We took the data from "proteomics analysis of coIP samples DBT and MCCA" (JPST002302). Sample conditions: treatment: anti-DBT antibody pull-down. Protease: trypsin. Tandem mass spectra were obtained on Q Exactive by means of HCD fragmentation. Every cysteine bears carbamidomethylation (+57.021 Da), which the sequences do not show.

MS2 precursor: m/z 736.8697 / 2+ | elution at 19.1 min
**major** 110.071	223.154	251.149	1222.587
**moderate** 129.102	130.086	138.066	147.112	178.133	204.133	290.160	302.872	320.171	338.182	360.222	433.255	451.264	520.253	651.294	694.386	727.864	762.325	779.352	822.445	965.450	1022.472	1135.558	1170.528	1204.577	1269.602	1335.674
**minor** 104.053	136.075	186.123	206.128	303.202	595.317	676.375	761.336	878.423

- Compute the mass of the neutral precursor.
  The value is 1471.725 Da, the product of (m/z − 1.00728) and 2.

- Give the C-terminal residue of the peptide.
  K, lysine.

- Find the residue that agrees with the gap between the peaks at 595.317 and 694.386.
  Difference 99.069, in line with valine (V) (residue mass 99.068).

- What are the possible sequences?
  1. HLSLGSVQMCGVGK, 0.99

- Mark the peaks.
  104.053 (Imm-M), 110.071 (Imm-H), 129.102 (y1-H2O), 130.086 (y1-NH3), 147.112 (y1), 186.123 (y2-H2O), 204.133 (y2), 223.154 (a2), 251.149 (b2), 303.202 (y3), 320.171 (b3-H2O), 338.182 (b3), 360.222 (y4), 433.255 (b4-H2O), 451.264 (b4), 520.253 (y5), 595.317 (b6), 651.294 (y6), 676.375 (b7-H2O), 694.386 (b7), 727.864 (precursor-H2O^2), 762.325 (y7-NH3), 779.352 (y7), 822.445 (b8), 878.423 (y8), 965.450 (y9), 1022.472 (y10), 1135.558 (y11), 1170.528 (b11), 1204.577 (y12-H2O), 1222.587 (y12), 1269.602 (b12), 1335.674 (y13)

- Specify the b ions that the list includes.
  b2, b3, b4, b6, b7, b8, b11 and b12.

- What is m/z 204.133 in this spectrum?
  mz=204.133; ion=y2; description=the last 2 residues (GK), charge 1+

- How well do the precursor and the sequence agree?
  Computed m/z 736.8711, giving -1.8 ppm error.